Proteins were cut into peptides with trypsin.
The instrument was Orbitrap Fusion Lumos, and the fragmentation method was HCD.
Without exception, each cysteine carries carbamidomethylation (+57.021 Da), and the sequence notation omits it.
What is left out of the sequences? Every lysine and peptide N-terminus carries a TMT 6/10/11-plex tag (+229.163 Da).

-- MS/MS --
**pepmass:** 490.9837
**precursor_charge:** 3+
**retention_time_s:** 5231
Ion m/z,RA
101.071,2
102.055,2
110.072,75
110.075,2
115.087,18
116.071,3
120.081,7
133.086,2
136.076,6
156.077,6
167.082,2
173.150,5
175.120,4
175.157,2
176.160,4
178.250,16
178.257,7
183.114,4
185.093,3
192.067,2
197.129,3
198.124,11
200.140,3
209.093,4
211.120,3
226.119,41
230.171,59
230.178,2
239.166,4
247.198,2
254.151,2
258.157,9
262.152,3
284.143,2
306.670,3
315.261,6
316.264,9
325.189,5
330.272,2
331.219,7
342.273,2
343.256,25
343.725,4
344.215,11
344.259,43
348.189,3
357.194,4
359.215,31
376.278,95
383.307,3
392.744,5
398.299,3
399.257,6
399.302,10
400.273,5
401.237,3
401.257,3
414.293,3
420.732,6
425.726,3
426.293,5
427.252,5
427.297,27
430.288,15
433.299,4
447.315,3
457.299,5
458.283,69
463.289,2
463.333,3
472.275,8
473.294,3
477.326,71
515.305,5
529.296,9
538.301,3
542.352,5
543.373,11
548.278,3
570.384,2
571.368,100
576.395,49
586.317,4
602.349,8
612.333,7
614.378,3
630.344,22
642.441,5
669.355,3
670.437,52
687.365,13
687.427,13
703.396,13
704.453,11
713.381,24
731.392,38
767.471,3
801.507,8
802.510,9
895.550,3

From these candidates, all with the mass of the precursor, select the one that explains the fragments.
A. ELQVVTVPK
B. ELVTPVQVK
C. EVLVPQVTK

C. Number of matched b and y ions: 2 for A, 4 for B and 12 for C.

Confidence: secure, 99%
Matched peaks:
y1 +K	376.278
y2 +T	477.326
y2²⁺	239.166
y3 +V	576.395
y4 +Q	704.453
y5 +P	801.507
y5²⁺	401.257
b1 +E	359.215
b2 +V	458.283
b3 +L	571.368
b4 +V	670.437
b6 +PQ	895.550
y4-NH3	687.427
y4-H2O²⁺	343.725
y4-NH3²⁺	344.215
y5-NH3²⁺	392.744
a1	331.219
a2	430.288
a3	543.373
a4	642.441
internal VP	197.129
internal PQ-CO	198.124
internal PQ	226.119
internal VPQ	325.189
Q immonium	101.071
E immonium	102.055
intact tag	230.171